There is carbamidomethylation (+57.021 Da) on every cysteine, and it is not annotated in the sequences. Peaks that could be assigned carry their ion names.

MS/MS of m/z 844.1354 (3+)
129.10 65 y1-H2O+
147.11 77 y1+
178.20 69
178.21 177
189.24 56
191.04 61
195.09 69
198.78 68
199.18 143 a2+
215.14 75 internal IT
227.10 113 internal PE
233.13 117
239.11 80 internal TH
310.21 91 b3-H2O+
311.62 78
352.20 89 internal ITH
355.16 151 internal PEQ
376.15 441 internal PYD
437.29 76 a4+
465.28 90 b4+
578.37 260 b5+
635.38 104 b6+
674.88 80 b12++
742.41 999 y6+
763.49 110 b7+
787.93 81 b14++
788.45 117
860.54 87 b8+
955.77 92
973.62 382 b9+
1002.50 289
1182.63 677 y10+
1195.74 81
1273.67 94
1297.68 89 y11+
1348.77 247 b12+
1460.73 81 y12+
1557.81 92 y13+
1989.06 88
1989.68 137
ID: LITHLGKPIPYDPELTPEQLQK
Assignment confidence: secure, 99%
PTMs: none | Chemical formula: C117H188N28O34 | Calculated monoisotopic mass: 2529.3843 Da | Matched intensity: 75% | Cleavages seen: 12 of 21 | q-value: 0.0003 | Organism: Trichoplusia ni | Neutral mass: 2529.384 Da

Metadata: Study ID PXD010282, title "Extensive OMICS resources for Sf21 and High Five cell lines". The study covers Spodoptera frugiperda and Trichoplusia ni. Sample details: strain: High Five; material: cells; extract: tryptic peptides, high pH reversed-phase prefractionated; method: MaxQuant Andromeda peak list, HCD FTMS. Protease used: trypsin. Note that fragments of known charge are reported as if singly charged.